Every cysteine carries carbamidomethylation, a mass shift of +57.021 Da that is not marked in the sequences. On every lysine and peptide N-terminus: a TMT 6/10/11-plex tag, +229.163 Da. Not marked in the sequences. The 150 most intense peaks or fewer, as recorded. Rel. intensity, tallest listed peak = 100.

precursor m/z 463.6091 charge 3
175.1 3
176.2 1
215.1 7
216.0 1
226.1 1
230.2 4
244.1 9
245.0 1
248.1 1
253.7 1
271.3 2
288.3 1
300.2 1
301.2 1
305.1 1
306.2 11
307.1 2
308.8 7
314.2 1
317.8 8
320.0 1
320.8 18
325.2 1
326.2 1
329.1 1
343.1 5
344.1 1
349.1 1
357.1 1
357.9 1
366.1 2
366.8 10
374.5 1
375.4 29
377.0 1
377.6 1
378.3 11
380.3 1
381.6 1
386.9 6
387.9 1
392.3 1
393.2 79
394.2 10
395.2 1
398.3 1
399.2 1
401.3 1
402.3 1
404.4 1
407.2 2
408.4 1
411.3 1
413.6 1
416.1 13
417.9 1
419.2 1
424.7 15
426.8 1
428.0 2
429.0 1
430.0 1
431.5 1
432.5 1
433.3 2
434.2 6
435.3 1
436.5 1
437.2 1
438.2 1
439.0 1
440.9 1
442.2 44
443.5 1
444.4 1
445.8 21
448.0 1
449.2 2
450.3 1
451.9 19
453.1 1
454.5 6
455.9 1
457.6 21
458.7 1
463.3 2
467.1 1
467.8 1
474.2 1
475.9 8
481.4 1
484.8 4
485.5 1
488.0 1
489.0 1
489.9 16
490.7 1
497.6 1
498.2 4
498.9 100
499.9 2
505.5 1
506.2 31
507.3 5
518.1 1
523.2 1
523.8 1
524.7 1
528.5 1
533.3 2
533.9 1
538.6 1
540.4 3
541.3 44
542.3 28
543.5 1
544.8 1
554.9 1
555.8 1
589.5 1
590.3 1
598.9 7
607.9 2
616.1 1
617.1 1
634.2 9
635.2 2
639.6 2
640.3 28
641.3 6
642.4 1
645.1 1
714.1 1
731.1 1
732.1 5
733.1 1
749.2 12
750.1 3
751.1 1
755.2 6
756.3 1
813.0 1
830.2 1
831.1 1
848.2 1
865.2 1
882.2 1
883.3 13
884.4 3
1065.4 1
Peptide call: VLVVDQLSMR (0.99)
Calculated mass: 1387.8060 Da | Mass error: -0.4 ppm | Backbone bonds with an ion: 7 of 9 | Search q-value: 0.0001 | Source protein: Syntaxin-binding protein 1 (Stxbp1, O08599) | Position in protein: 30-39 | Protein's organism: Mus musculus | Order not fixed by the main ion series: V1-V3
Fragment annotation: 175.1 = y1, 306.2 = y2, 308.8 = y5-H2O++, 317.8 = y5++, 320.8 = b4++, 366.1 = y6-H2O++, 375.4 = y6++, 378.3 = b5++, 393.2 = y3, 394.2 = y3 iso1, 416.1 = y7-NH3++ or y7-H2O++, 424.7 = y7++, 433.3 = b6-H2O++, 442.2 = b2 or b6++, 457.6 = prec-H2O+++, 489.9 = b7-H2O++, 498.9 = b7++, 506.2 = y4, 507.3 = y4 iso1, 533.3 = b8-H2O++, 541.3 = b3, 598.9 = b9-H2O++, 634.2 = y5, 635.2 = y5 iso1, 640.3 = b4, 641.3 = b4 iso1, 749.2 = y6, 750.1 = y6 iso1, 755.2 = b5, 756.3 = b5 iso1, 883.3 = b6, 884.4 = b6 iso1

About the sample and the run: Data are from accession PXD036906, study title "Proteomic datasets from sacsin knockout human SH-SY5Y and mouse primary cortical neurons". The sample analysed here came from Mus musculus. The protease here was trypsin. Dissociation method: CID. Fragments were measured at unit resolution, so match them within 0.5 m/z.